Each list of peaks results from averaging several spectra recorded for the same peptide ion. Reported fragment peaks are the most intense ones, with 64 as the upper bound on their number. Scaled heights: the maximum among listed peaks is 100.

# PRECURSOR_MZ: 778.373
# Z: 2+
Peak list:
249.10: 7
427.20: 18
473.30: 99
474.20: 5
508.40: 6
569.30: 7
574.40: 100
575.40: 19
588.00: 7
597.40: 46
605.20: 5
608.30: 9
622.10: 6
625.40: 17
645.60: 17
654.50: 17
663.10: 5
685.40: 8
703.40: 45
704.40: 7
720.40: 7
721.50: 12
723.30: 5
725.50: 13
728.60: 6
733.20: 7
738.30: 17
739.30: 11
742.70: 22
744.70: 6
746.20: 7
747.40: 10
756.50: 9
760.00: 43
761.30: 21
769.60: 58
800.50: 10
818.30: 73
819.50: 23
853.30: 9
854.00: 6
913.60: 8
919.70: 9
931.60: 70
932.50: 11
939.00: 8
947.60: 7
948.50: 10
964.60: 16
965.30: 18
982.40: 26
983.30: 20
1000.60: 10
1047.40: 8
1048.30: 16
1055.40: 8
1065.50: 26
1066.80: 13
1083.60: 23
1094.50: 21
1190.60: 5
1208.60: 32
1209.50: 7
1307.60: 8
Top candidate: TFVNYLDETPNSR, very strong, 99%
PTMs: none
Molecular formula: C68H102N18O24
Calculated monoisotopic mass: 1554.7314 Da
Backbone bonds with an ion: 8 of 12
Protein: SWR1 complex subunit vps71 (vps71, O59669)
Location: 73-85
Labelled peaks:
249.10	b2
473.30	y4
474.20	y4 M+1
574.40	y5
575.40	y5 M+1
597.40	a5
608.30	b5-NH3
625.40	b5
645.60	y11-H2O(2+)
654.50	y11(2+)
685.40	y6-H2O
703.40	y6
704.40	y6 M+1
720.40	b6-H2O
721.50	b6-NH3
738.30	b6
769.60	precursor-H2O(2+)
800.50	y7-H2O
818.30	y7
853.30	b7
931.60	y8
932.50	y8 M+1
964.60	b8-H2O
982.40	b8
983.30	b8 M+1
1065.50	b9-H2O
1083.60	b9
1094.50	y9
1190.60	y10-H2O
1208.60	y10
1209.50	y10 M+1
1307.60	y11

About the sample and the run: The sample comes from Schizosaccharomyces pombe. These are CID spectra. MS2 resolution: low (0.5 m/z tolerance).